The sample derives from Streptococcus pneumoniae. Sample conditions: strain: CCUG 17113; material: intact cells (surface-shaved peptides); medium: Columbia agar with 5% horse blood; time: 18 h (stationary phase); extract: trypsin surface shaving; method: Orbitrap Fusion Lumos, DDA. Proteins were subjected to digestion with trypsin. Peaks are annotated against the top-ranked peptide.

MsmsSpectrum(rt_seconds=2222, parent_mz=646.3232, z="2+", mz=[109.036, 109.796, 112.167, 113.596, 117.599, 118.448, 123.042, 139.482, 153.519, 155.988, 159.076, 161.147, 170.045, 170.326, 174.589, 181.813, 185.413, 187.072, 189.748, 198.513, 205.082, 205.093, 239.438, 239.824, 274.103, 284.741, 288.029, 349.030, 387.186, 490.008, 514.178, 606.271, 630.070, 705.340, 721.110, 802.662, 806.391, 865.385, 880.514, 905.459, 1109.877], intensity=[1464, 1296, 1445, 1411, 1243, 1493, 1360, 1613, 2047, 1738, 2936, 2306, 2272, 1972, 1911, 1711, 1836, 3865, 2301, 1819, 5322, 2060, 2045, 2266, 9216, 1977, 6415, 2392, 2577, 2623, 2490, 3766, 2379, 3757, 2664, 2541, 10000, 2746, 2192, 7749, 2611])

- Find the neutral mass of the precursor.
  1290.632 Da, calculated as (m/z − 1.00728) × 2.

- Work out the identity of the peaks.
    159.076 b_2
  274.103 b_3
  387.186 b_4
  606.271 y_5
  705.340 y_6
  806.391 y_7
  905.459 y_8

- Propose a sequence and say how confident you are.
  TGDIVTVDQDTK (prob. 0.99)